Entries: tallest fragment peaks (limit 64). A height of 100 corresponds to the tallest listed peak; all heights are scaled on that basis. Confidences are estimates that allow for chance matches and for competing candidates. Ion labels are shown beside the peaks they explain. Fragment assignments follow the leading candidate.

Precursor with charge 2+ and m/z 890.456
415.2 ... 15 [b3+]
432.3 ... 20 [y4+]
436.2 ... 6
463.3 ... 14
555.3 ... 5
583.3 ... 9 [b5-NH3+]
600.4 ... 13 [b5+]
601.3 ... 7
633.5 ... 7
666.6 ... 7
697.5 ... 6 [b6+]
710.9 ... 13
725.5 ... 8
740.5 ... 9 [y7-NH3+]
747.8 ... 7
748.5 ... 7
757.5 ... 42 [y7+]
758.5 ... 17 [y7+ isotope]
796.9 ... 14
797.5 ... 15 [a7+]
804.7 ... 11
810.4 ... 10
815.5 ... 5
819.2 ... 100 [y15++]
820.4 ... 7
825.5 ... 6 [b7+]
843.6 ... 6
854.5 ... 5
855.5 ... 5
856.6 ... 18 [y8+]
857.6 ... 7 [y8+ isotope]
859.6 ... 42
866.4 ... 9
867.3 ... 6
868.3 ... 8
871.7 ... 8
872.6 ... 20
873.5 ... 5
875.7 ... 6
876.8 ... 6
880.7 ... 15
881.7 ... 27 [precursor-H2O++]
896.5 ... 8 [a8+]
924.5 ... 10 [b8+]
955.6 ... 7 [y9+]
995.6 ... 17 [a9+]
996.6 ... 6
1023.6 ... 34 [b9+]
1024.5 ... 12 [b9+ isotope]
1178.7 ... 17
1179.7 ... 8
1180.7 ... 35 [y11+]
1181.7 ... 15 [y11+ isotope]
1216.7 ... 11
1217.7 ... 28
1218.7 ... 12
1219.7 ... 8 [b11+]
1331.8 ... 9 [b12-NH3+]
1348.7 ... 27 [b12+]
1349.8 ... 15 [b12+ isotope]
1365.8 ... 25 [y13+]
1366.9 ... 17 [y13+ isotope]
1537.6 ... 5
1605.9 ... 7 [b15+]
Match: [Formyl]-DRDGQPQVVPVEGSLR (medium)
Measured neutral mass: 1778.897 Da

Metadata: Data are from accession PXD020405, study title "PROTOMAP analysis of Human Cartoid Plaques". Origin (species): Homo sapiens. Experimental condition: material: carotid atherosclerotic plaque tissue; clinical group: carotid atherosclerosis; method: SDS-PAGE in-gel tryptic digest, label-free LC-MS/MS; fraction: gel band 1. Digestion enzyme: trypsin. Fragmentation mode: CID. The fragment scans are low resolution (about ±0.5 m/z).